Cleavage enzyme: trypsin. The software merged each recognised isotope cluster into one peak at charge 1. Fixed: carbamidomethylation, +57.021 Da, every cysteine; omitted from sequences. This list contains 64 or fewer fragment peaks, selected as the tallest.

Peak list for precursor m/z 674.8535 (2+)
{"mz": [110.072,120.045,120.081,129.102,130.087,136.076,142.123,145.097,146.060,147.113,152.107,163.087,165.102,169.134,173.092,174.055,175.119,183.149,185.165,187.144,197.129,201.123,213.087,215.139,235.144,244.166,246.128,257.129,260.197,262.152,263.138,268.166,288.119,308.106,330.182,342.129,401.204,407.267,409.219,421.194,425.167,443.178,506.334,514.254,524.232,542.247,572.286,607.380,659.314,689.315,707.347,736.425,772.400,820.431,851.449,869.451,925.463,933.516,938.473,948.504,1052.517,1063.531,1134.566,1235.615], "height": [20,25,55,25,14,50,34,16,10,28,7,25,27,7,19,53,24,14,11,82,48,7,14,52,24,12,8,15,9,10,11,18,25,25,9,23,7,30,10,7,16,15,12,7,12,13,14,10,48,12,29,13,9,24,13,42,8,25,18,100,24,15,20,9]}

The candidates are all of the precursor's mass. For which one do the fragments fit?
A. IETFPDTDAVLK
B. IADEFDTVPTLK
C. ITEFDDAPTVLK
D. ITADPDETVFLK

Best fit: D
Counting the matched b and y ions gives 3 for A, 3 for B, 5 for C and 13 for D.

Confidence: very high
Assignments:
- immonium F, 120.081
- y1-18, 129.102
- y1-17, 130.087
- y1, 147.113
- a2, 187.144
- b2-18, 197.129
- b2, 215.139
- y2, 260.197
- b3-18, 268.166
- int(TAD), 288.119
- int(PDE), 342.129
- b4, 401.204
- y3, 407.267
- int(PDET), 443.178
- y4, 506.334
- int(PDETV), 542.247
- y5, 607.380
- int(PDETVF), 689.315
- y6, 736.425
- y7, 851.449
- y8, 948.504
- y9, 1063.531
- y10, 1134.566
- y11, 1235.615